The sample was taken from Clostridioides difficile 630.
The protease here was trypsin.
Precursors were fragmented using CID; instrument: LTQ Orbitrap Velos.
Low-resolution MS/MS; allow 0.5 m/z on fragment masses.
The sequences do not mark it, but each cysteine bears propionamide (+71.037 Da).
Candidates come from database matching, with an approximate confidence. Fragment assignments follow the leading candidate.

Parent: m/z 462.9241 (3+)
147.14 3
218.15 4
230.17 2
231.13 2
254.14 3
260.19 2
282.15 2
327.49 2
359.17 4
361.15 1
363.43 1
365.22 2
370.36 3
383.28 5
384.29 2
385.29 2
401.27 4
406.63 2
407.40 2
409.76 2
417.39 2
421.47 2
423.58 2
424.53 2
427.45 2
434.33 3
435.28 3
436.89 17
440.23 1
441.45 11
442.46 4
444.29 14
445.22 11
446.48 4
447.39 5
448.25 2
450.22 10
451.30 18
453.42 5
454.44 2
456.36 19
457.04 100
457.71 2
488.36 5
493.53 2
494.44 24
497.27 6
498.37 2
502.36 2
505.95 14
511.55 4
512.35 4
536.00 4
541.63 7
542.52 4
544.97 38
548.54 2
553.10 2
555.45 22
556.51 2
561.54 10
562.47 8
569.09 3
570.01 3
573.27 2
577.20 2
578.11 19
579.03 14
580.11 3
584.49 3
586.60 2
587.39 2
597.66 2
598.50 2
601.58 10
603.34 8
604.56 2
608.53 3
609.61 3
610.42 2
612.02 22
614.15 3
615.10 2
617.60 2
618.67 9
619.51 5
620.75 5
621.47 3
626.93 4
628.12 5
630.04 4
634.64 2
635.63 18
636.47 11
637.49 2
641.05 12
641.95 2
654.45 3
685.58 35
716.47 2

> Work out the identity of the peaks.
457.04 (precursor-H2O 3+) | 544.97 (y9 2+) | 494.44 (y8 2+) | 555.45 (b10-H2O 2+) | 612.02 (b11-H2O 2+) | 436.89 (y7 2+) | 505.95 (b9-H2O 2+) | 441.45 (b8-H2O 2+) | 601.58 (y10 2+) | 450.22 (b8 2+) | 603.34 (y5) | 488.36 (y4) | 147.14 (y1) | 716.47 (y6)

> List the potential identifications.
QGITDRIDEVLK, probability 99%

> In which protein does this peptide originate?
Signal recognition particle receptor FtsY (ftsY, Q18BB1), residues 139 to 150.

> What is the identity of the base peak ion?
That peak, m/z 457.04, is precursor-H2O 3+: the whole peptide after loss of water.